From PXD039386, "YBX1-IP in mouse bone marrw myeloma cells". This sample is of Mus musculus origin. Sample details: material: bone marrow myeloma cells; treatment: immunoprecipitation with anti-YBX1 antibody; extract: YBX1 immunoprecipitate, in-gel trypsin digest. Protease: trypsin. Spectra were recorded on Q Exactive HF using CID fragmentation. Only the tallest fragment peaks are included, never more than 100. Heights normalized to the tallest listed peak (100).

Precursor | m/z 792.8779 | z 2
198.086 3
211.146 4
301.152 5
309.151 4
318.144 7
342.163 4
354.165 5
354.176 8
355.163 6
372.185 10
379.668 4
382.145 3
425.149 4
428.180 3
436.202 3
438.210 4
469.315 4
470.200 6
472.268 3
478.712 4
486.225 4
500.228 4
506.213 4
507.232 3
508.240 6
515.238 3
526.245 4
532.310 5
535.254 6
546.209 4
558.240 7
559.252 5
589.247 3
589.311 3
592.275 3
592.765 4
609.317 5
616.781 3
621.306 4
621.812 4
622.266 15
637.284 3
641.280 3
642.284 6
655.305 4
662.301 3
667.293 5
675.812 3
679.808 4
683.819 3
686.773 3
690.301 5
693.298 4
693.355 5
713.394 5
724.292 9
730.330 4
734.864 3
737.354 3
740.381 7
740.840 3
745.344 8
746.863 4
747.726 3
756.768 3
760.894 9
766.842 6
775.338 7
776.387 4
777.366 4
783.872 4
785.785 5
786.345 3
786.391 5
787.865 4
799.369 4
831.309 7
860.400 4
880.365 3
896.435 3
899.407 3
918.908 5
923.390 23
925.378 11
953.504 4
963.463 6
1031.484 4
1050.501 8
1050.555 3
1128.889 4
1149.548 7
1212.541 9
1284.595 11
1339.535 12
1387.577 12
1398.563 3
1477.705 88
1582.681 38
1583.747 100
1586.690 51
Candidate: NSVAYM(+15.99)DQQTGNLK (probable, 90%)
Chemical formula: C65H105N19O25S
Error: +10.3 ppm
Matched intensity: 10%
Bond coverage: 5 of 13
Protein match: Collagen alpha-1(I) chain (Col1a1, P11087)
Location: 1361-1374
Measured neutral mass: 1583.741 Da
Annotated peaks: 532.310 y5 | 1050.501 y9 | 1284.595 y11 | 301.152 b3 | 372.185 b4 | 535.254 b5 | 925.378 b8 | 683.819 y12-17^2+ | 354.176 b4-18 | 355.163 b4-17 | 783.872 precursor-18^2+